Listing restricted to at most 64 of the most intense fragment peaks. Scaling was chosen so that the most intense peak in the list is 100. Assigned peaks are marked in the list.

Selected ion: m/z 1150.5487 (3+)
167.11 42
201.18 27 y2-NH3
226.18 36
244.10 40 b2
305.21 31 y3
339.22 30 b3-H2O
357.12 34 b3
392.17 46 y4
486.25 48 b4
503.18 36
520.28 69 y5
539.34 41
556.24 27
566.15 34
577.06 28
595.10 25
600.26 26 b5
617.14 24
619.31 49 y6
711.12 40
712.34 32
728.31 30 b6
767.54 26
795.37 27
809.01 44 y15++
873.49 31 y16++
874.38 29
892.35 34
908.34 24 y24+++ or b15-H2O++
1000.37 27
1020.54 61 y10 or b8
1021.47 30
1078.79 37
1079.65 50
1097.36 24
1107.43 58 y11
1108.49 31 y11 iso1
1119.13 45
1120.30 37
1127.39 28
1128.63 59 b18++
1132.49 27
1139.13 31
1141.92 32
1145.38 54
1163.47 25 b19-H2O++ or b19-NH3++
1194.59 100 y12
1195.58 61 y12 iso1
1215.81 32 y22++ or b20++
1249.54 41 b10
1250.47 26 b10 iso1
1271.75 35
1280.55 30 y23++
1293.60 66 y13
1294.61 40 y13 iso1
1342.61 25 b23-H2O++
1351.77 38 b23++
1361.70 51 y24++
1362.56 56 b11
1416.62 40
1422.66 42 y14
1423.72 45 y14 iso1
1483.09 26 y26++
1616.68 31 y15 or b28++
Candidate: KDIENQYETQITQIEH[+57.0215]EVSSSGQEVQSSAK - fair, 75%; KDIENQYETQITQIEHE[+57.0215]VSSSGQEVQSSAK - speculative, 10%; KDIENQYETQITQIE[+57.0215]HEVSSSGQEVQSSAK - speculative, 5%
Protein match: Keratin, type I cytoskeletal 9 (KRT9, P35527); Taxon: Homo sapiens; Observed mass: 3448.624 Da

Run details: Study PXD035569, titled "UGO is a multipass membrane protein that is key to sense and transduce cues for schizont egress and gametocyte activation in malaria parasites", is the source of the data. Sampled organism(s): Plasmodium berghei ANKA. Conditions of this sample: strain: ANKA; material: purified gametocytes; extract: co-immunoprecipitation, on-bead trypsin digest. Protein digestion was performed with trypsin. Instrument for these spectra: Orbitrap Fusion Lumos. Expect fragment mass errors of up to 0.5 m/z.